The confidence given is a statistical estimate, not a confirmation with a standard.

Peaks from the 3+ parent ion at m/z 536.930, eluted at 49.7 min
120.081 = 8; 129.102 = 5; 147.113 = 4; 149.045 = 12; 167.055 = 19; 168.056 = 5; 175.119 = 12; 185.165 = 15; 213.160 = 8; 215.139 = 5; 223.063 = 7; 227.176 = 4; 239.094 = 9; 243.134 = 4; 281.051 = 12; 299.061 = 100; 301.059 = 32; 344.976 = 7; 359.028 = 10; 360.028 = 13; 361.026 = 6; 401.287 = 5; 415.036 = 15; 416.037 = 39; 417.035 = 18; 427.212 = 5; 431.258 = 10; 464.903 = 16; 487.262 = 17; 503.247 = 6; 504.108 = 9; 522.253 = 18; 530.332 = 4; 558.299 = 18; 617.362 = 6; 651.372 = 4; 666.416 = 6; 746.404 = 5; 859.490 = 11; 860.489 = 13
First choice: TDLHAFENLEIIR plus a calcium ion in place of two protons (+37.947 Da), site not determined [weak]
Peak labels: y1 at 175.12 | y3 at 401.29 | y4 at 530.33 | y10(3+) at 427.21 | y11(3+) at 464.90 | y12(3+) at 503.25 | immonium F at 120.08

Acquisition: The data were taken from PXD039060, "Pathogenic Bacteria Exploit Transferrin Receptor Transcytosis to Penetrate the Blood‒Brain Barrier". Organism: Homo sapiens. Experimental condition: strain: HBMEC (human brain microvascular endothelial cells). Proteins were digested with trypsin. Recorded with HCD fragmentation (instrument: Q Exactive HF).